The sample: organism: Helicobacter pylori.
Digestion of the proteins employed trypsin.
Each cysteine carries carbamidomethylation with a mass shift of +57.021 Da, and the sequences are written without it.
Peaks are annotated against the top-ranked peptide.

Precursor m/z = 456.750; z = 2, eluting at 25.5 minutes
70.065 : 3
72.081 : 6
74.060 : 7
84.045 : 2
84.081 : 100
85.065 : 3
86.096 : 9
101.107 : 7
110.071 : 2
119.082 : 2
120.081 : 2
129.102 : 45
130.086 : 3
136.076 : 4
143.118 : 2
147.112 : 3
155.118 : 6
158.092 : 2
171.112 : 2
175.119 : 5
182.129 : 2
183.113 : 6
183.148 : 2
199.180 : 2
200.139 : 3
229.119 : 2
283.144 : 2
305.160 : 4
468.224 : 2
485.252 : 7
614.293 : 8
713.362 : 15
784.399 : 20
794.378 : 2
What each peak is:
| m/z | ion |
|---|---|
| 175.12 | y1 +R |
| 485.25 | y3 +YF |
| 614.29 | y4 +E |
| 713.36 | y5 +V |
| 784.40 | y6 +A |
| 200.14 | b2 +KA |
| 158.09 | y1-NH3 |
| 305.16 | y2-NH3 |
| 468.22 | y3-NH3 |
| 182.13 | b2-H2O |
| 183.11 | b2-NH3 |
| 101.11 | a1 |
| 72.08 | imm. V |
| 84.05 | imm. E-H2O |
| 84.08 | imm. K-NH3 |
| 120.08 | imm. F |
| 136.08 | imm. Y |
Candidate: KAVEYFR
Posterior probability: 0.99
Formula: C43H65N11O11
Calculated monoisotopic mass: 911.4865 Da
Bonds covered: 5 of 6
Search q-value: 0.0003
Order not shown by the fragments: Y5-F6